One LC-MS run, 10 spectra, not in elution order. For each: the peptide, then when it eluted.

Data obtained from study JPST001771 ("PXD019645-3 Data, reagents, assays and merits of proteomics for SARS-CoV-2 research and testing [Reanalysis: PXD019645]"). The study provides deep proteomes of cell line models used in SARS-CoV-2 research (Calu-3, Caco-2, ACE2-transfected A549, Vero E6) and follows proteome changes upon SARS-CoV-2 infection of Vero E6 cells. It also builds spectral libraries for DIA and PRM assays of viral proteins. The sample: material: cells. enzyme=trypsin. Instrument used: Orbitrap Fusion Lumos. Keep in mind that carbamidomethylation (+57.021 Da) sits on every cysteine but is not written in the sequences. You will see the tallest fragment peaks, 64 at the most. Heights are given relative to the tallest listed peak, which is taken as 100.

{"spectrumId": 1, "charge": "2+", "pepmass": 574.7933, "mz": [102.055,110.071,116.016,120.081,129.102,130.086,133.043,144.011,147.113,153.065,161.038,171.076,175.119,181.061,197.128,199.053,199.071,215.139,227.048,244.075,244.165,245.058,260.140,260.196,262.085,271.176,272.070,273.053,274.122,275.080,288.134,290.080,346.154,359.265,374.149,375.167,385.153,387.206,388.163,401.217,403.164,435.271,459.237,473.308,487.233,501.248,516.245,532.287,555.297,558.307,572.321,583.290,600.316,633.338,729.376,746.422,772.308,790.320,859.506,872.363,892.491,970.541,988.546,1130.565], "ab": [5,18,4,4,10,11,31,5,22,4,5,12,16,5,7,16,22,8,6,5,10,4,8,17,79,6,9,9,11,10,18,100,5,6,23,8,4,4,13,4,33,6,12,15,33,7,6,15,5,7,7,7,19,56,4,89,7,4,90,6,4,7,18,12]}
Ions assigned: imm(E) 102.06, y1-H2O 129.10, y1-NH3 130.09, a1 133.04, y1 147.11, y2 260.20, a2 262.09, b2-H2O 272.07, internal LC 274.12, internal CN 275.08, b2 290.08, y3 359.27, internal CNV 374.15, a3 375.17, b3-H2O 385.15, internal ILC 387.21, internal LCN 388.16, b3 403.16, y4 473.31, internal LCNV 487.23, internal ILCN 501.25, b4 516.25, y5 633.34, y6 746.42, b6-H2O 772.31, b6 790.32, y7 859.51, b7-NH3 872.36, y8-H2O 970.54, y8 988.55
Peptide call: CEILCNVIK
Confidence: 99%
Recorded at 9.9 min

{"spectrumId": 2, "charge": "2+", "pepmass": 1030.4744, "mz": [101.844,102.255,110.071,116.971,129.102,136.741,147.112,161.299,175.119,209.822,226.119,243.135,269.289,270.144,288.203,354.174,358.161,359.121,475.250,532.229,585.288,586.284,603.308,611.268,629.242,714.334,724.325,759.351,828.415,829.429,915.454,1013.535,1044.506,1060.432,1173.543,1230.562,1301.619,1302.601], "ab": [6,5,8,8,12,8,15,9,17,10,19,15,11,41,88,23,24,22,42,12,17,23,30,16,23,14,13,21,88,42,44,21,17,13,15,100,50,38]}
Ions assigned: y1-H2O 129.10, y1 147.11, internal PQ 226.12, internal LE 243.14, b3-H2O 270.14, internal LED 358.16, internal EDN 359.12, y5 475.25, b5 532.23, y6-H2O 585.29, y6-NH3 586.28, y6 603.31, b6-NH3 629.24, y7-NH3 714.33, b7 759.35, y8 828.42, y9 915.45, y10 1044.51, y11 1173.54, y12 1230.56, y13 1301.62
Peptide call: SSLEDNLAGEESPQQGAEAK
Confidence: 99%
Recorded at 7.9 min

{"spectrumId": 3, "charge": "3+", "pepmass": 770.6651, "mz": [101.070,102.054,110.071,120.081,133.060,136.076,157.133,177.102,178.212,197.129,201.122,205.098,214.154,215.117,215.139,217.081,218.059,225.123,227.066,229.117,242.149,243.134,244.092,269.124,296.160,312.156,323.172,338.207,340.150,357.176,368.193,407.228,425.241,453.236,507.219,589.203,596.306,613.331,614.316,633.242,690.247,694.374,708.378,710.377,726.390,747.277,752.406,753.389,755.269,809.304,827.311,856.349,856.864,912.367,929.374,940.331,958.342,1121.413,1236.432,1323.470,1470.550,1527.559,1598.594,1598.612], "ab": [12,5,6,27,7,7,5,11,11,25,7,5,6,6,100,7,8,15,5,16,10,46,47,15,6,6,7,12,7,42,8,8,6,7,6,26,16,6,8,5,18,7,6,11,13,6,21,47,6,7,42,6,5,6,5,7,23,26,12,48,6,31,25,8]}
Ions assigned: imm(Q) 101.07, a1 102.05, imm(H) 110.07, imm(F) 120.08, imm(Y) 136.08, internal GF-CO 177.10, internal LD-CO 201.12, internal GF 205.10, internal QL-CO 214.15, a2 215.14, y2-H2O 217.08, internal GC 218.06, b2-H2O 225.12, internal LD 229.12, internal QL 242.15, b2 243.13, internal DQ 244.09, b3-H2O 338.21, internal LDQ 357.18, b4-H2O 453.24, y5 589.20, y6 690.25, b6-H2O 694.37, y13-H2O²⁺ 755.27, y7-H2O 809.30, y7 827.31, y15²⁺ 856.35, y8-H2O 940.33, y8 958.34, y9 1121.41, y10 1236.43, y11 1323.47, y12 1470.55, y13 1527.56, y14 1598.59
Peptide call: ELLDQLAGFSDYMHTHGCES
Confidence: 99%
Recorded at 14.3 min

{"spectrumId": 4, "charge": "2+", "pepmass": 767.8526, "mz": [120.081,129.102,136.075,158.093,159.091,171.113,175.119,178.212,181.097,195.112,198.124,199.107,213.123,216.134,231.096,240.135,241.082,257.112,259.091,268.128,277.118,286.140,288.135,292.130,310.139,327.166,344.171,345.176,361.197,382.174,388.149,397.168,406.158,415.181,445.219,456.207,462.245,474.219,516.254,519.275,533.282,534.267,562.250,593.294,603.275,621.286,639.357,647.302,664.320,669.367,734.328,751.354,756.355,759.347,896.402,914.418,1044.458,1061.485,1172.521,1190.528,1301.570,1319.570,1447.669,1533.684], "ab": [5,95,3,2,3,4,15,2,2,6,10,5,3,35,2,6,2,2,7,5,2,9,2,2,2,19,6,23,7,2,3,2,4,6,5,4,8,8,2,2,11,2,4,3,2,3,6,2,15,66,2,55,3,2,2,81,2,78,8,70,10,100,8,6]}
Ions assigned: imm(F) 120.08, imm(Y) 136.08, y1-NH3 158.09, imm(W) 159.09, y1 175.12, b2-H2O 198.12, b2-NH3 199.11, b2 216.13, internal EE-CO 231.10, internal EE-H2O 241.08, internal EE 259.09, internal EF 277.12, internal TW 288.14, b3-H2O 327.17, y2-NH3 344.17, b3 345.18, y2 361.20, internal EEF-H2O 388.15, internal EEF 406.16, y3-NH3 445.22, b4-H2O 456.21, y3 462.25, b4 474.22, y4-NH3 516.25, y4 533.28, a5 593.29, b5-H2O 603.28, b5 621.29, y5-NH3 647.30, y5 664.32, y6-NH3 734.33, y6 751.35, y7-H2O 896.40, y7 914.42, y8-NH3 1044.46, y8 1061.49, y9-H2O 1172.52, y9 1190.53, y10-H2O 1301.57, y10 1319.57, y11 1447.67
Peptide call: SKEEFYSMATWR
Confidence: 99%
Recorded at 9.2 min

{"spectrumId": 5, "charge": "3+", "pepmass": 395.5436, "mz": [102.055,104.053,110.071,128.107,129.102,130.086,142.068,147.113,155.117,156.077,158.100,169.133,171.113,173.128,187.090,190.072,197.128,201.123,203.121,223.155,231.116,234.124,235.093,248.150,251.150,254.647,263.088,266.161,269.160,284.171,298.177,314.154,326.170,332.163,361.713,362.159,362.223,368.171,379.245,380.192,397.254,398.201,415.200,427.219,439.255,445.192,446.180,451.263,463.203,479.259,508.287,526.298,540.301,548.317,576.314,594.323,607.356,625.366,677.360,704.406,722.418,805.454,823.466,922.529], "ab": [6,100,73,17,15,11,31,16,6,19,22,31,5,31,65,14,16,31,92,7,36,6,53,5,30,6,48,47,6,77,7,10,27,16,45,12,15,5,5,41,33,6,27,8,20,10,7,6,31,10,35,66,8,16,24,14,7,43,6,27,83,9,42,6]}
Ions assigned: imm(E) 102.06, imm(M) 104.05, imm(H) 110.07, y1-H2O 129.10, y1-NH3 130.09, y1 147.11, internal PV-CO 169.13, internal VT-CO 173.13, internal PV 197.13, internal VT 201.12, internal MV-CO 203.12, internal LH-CO 223.16, internal MV 231.12, a2 235.09, internal LH 251.15, y4-H2O²⁺ 254.65, b2 263.09, y2-H2O 266.16, y2 284.17, internal VTP 298.18, internal MVT-H2O 314.15, internal PVE 326.17, internal MVT 332.16, y6²⁺ 361.71, b3 362.16, y3-H2O 379.25, internal ELH 380.19, y3 397.25, internal TPVE 427.22, internal PVEL 439.26, b4-H2O 445.19, b4 463.20, internal VELH 479.26, y4-H2O 508.29, y4 526.30, internal PVELH 576.31, y5-H2O 607.36, y5 625.37, y6-H2O 704.41, y6 722.42, y7-H2O 805.45, y7 823.47, y8 922.53
Peptide call: MMVTPVELHK
Confidence: 99%
Recorded at 7.8 min

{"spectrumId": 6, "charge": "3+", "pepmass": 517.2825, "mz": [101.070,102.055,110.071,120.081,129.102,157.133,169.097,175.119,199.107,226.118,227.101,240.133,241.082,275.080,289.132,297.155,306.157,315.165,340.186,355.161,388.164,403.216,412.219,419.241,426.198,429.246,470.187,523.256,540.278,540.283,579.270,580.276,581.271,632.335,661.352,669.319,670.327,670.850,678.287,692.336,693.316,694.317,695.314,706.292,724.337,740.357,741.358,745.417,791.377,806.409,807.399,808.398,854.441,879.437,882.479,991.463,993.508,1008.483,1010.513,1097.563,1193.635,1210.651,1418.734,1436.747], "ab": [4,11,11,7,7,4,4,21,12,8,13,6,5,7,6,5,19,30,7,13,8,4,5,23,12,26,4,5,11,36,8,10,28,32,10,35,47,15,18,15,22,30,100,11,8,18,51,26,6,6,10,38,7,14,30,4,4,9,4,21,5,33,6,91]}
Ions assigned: imm(Q) 101.07, imm(E) 102.06, imm(H) 110.07, y1 175.12, b3 340.19, b7²⁺ 403.22, y9-H2O²⁺ 540.28, y5 632.34, y11-H2O²⁺ 661.35, internal PELSQH 692.34, y6 745.42, y7 882.48, y8-NH3 993.51, y9 1097.56, y10-NH3 1193.64, y10 1210.65, y12-H2O 1418.73, y12 1436.75
Peptide call: LPELSQHLDTLQR
Confidence: 99%
Recorded at 9.1 min

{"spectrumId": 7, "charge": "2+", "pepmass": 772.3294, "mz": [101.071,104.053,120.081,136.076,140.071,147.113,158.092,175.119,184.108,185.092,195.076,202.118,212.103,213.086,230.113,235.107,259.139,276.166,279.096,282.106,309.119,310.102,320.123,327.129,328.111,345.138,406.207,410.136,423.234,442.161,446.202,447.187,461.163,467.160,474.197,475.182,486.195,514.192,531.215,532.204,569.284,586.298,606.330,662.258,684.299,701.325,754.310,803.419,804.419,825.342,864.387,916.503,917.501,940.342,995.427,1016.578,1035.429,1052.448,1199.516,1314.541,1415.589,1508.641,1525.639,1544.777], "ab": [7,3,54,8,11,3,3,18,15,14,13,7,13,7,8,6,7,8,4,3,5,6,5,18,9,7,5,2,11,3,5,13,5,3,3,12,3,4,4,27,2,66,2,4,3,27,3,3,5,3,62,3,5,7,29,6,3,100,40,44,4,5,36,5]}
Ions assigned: a1 101.07, imm(M) 104.05, imm(F) 120.08, imm(Y) 136.08, y1-NH3 158.09, y1 175.12, a2 202.12, b2-H2O 212.10, b2-NH3 213.09, b2 230.11, y2-NH3 259.14, y2 276.17, internal YD 279.10, internal DFG 320.12, b3-H2O 327.13, b3-NH3 328.11, b3 345.14, y3-NH3 406.21, internal MYD 410.14, y3 423.23, internal YDY 442.16, internal GMYD 467.16, b4-H2O 474.20, b4-NH3 475.18, b5-H2O 531.22, b5-NH3 532.20, y4 586.30, b6-H2O 662.26, y5-NH3 684.30, y5 701.33, y6 864.39, b8-H2O 940.34, y7 995.43, y8-NH3 1035.43, y8 1052.45, y9 1199.52, y10 1314.54, y11 1415.59
Peptide call: QTDFGMYDYFTR
Confidence: 99%
Recorded at 13.0 min

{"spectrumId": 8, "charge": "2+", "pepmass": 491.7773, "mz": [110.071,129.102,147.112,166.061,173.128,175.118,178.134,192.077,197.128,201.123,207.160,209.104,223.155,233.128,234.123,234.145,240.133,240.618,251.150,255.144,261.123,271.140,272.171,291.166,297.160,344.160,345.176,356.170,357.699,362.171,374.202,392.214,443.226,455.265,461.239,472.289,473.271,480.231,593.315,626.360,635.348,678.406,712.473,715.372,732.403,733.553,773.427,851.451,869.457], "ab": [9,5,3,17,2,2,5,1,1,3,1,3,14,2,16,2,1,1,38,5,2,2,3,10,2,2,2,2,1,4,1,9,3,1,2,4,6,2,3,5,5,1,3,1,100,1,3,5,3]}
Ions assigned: imm(H) 110.07, internal TV-CO 173.13, y1 175.12, internal VP 197.13, internal TV 201.12, a2 223.16, internal PY-CO 233.13, b2 251.15, y2-NH3 255.14, internal PY 261.12, y2 272.17, internal PYT-H2O 344.16, y6-H2O²⁺ 357.70, internal PYT 362.17, y4-NH3 455.27, internal PYTV 461.24, y4 472.29, y5 635.35, y6-NH3 715.37, y6 732.40, y7-H2O 851.45, y7 869.46
Peptide call: LHPYTVPR
Confidence: 99%
Recorded at 4.7 min

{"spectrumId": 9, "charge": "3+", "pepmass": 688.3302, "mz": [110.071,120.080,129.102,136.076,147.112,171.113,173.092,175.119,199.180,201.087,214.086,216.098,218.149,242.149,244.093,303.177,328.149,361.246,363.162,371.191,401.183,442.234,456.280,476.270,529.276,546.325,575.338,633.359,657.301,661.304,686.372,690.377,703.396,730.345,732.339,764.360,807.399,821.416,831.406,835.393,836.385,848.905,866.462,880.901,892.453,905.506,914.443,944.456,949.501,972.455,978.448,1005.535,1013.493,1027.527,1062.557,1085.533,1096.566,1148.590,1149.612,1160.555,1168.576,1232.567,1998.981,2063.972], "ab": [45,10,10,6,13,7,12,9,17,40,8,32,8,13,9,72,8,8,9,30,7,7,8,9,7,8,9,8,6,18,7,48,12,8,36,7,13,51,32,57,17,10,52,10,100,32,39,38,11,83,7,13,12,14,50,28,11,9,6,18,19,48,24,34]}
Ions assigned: imm(H) 110.07, imm(Y) 136.08, y1 175.12, y2 303.18, y3-NH3 401.18, y5 661.30, b13²⁺ 730.35, y6 732.34, b6 764.36, a7 807.40, y7 831.41, b7 835.39, b15²⁺ 880.90, y8-CH4SO 914.44, a8 944.46, b8 972.46, y8 978.45, y9-CH4SO 1027.53, b9 1085.53, b10-CH4SO 1168.58, b10 1232.57
Peptide call: YREDLSAHLM[+15.9949]VAGWDQR
Confidence: 99%
Recorded at 9.3 min

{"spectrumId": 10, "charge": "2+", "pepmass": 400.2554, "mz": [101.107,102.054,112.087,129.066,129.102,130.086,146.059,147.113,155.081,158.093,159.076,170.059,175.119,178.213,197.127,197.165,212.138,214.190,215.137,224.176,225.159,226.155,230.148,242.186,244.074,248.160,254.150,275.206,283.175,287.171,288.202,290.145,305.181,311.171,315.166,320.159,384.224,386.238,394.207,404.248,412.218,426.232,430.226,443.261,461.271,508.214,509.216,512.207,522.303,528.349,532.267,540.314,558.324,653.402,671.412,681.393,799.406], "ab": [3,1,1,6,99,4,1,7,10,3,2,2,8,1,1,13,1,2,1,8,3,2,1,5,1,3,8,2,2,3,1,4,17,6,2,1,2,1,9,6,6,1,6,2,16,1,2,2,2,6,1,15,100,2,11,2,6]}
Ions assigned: a1 101.11, y1-H2O 129.10, y1-NH3 130.09, y1 147.11, internal PG 155.08, internal GT 159.08, a2 214.19, b2-H2O 224.18, b2-NH3 225.16, y2-H2O 230.15, b2 242.19, y2 248.16, internal PGV 254.15, y3-H2O 287.17, y3 305.18, internal PGVG 311.17, internal GVGT 315.17, y4-H2O 386.24, y4 404.25, internal PGVGT 412.22, y5-H2O 443.26, y5 461.27, y6-H2O 540.31, y6 558.32, b7 653.40, y7 671.41
Peptide call: KLPGVGTK
Confidence: 99%
Recorded at 3.3 min